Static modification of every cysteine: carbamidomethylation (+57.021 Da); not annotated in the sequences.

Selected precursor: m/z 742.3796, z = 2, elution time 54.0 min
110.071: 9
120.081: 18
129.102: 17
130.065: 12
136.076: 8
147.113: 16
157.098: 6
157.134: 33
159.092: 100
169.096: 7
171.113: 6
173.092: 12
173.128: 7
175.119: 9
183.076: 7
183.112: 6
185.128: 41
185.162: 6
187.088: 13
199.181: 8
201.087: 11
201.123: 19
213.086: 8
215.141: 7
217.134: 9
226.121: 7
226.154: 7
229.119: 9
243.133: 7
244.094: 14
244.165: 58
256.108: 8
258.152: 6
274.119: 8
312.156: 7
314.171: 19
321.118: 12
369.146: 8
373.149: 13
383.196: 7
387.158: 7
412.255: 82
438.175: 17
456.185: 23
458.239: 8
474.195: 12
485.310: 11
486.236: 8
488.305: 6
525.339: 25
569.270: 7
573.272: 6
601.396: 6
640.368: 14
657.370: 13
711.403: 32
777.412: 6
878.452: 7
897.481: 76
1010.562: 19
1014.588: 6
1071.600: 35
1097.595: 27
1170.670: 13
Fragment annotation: 129.102 = y1-H2O; 147.113 = y1; 159.092 = imm. W; 169.096 = int(PA); 173.092 = a2; 173.128 = int(SI-CO); 183.076 = b2-H2O; 183.112 = int(SI-H2O); 201.087 = b2; 201.123 = int(SI); 226.154 = y2-H2O; 229.119 = int(DI); 244.165 = y2; 256.108 = int(WS-H2O); 274.119 = int(WS); 373.149 = int(WAD); 412.255 = y4; 456.185 = b4-H2O; 458.239 = int(AWSI); 474.195 = b4; 486.236 = int(IWAD); 525.339 = y5; 569.270 = b5-H2O; 640.368 = y6; 711.403 = y7; 897.481 = y8; 1010.562 = y9; 1097.595 = y10
Plausible peptides:
* EAWSIWADIPAPK 99%
PTMs: none
Molecular formula: C71H102N16O19
Calculated monoisotopic mass: 1482.7507 Da
Intensity explained: 61%
Cleavages seen: 10 of 12
Precursor neutral mass: 1482.745 Da
Order taken from the database: E1-A2, P10-A11

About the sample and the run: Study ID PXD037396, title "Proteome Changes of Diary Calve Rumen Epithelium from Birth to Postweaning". The biological material was derived from Bos taurus. Sample conditions: strain: Holstein; material: rumen epithelium. The sample was digested using trypsin. MS/MS on Q Exactive HF, fragmentation by HCD.